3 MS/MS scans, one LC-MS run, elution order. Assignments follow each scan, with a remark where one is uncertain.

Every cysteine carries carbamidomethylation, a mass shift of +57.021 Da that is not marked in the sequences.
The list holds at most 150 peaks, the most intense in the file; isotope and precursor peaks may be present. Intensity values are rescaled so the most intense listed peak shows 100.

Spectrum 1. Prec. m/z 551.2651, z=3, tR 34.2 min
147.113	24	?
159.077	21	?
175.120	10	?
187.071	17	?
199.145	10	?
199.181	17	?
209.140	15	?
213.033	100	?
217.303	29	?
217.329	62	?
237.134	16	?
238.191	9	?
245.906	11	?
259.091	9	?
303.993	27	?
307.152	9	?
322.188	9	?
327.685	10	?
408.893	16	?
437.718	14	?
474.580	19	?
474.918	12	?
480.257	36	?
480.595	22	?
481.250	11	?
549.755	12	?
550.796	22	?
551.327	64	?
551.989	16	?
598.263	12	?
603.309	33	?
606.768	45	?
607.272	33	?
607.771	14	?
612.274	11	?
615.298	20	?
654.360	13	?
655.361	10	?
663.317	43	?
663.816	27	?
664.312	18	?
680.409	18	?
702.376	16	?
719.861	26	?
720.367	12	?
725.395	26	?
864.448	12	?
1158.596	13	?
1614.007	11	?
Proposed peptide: no confident match

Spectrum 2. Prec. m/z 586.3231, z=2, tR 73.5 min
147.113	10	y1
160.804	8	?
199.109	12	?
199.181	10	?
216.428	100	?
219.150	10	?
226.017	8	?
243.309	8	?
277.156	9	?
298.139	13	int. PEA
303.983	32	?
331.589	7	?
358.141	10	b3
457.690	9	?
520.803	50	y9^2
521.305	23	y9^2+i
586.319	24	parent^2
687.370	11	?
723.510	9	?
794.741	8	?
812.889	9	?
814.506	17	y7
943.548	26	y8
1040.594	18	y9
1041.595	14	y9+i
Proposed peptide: MPEAIQLIEK
Confidence: 90%
Share of listed intensity explained: 45%
Species: Danio rerio

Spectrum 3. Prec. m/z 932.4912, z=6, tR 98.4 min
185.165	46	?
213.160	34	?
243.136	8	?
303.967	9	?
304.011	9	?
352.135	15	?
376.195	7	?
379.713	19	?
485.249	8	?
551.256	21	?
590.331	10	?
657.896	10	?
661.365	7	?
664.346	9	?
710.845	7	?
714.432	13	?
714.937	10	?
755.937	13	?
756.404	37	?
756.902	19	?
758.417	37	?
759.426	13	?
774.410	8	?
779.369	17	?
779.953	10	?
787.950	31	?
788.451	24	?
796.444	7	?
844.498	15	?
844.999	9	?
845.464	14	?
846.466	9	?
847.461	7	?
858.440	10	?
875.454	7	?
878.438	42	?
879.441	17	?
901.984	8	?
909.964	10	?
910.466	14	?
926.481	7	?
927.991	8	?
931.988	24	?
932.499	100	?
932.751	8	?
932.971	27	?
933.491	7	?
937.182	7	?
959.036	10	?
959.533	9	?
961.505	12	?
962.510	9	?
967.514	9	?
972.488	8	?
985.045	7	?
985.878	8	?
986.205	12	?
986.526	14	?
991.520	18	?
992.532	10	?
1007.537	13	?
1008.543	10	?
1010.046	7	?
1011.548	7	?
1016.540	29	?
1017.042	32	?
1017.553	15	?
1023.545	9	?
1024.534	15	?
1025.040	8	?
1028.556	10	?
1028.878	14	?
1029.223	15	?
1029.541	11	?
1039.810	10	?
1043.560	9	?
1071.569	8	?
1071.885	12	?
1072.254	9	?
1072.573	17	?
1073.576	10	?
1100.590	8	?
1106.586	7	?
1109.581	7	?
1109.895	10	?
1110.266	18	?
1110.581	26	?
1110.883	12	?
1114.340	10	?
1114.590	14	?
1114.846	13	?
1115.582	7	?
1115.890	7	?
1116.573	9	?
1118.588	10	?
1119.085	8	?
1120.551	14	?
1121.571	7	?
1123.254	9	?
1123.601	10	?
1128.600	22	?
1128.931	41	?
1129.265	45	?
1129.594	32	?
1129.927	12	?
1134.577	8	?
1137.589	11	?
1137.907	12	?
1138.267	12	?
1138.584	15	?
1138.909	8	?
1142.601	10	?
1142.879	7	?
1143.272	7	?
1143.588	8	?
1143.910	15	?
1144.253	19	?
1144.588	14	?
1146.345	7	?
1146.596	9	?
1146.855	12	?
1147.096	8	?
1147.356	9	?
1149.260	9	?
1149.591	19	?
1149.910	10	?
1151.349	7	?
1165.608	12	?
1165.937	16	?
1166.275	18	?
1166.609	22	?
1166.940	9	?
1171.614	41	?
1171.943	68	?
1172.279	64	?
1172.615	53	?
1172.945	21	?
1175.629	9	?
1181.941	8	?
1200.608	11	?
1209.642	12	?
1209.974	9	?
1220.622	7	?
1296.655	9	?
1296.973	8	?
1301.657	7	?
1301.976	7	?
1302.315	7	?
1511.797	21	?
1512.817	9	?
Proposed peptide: no peptide assigned

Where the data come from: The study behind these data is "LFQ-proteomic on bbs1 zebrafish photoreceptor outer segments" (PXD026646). Sample from Danio rerio. Recorded for this sample: material: photoreceptor outer segments (retina); genotype: bbs1 knockout; time: adult, 5 months; extract: sucrose gradient enriched outer segments. The enzyme used for digestion was trypsin. The mass spectrometer used was Q Exactive HF, with HCD as the fragmentation method.